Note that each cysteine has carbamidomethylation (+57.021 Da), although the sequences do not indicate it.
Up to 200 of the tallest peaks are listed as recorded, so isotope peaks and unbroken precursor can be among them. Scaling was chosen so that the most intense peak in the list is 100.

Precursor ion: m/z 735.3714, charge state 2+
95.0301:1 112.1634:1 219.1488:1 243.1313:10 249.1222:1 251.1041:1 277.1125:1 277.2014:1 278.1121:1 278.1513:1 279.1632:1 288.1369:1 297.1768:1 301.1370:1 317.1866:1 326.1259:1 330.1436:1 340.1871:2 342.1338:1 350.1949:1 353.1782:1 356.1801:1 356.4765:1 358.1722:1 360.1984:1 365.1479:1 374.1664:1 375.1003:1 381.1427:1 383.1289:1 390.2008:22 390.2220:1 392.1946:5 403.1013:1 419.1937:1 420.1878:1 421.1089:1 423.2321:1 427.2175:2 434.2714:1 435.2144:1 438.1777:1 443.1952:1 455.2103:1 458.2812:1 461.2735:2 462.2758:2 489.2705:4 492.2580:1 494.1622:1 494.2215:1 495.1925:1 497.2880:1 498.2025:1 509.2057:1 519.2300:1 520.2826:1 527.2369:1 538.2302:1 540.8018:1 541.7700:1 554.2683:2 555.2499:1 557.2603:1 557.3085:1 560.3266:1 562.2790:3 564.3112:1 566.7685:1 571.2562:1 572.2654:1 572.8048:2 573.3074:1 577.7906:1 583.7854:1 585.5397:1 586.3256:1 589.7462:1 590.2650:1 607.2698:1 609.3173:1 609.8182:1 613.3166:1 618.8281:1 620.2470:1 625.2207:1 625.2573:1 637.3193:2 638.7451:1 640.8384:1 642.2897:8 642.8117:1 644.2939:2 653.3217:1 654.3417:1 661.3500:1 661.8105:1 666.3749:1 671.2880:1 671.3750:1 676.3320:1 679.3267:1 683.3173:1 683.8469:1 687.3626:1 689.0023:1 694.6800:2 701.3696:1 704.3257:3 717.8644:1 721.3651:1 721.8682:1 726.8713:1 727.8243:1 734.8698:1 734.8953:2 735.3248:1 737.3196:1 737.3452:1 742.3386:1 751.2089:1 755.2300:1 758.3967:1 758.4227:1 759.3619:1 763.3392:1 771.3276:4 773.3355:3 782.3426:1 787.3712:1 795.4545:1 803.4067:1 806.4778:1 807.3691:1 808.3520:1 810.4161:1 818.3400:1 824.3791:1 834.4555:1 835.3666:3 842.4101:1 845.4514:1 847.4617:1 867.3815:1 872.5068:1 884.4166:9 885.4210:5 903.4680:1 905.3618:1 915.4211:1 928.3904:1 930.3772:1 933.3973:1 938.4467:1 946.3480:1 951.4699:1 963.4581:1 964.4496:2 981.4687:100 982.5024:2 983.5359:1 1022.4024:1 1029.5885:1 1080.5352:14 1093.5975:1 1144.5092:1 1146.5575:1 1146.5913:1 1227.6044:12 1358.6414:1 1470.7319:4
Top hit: IEFVPLESYNMK
Reliability: very strong
PTMs: none
Calculated monoisotopic mass: 1468.7272 Da
Precursor neutral mass: 1468.728 Da
Ions assigned: 278.1513 y2 | 392.1946 y3 | 642.2897 y5 | 771.3276 y6 | 884.4166 y7 | 981.4687 y8 | 1080.5352 y9 | 1227.6044 y10 | 243.1313 b2 | 390.2008 b3 | 489.2705 b4 | 586.3256 b5 | 538.2302 y4-17 | 625.2573 y5-17 | 867.3815 y7-17 | 963.4581 y8-18 | 964.4496 y8-17 | 461.2735 a4 | 251.1041 int SY | 278.1121 int YN | 340.1871 int PLE | 427.2175 int PLES | 704.3257 int PLESYN | 885.4210 y7 13C

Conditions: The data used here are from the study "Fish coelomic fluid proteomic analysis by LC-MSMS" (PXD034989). Protein digestion was performed with trypsin. MS used: timsTOF Pro.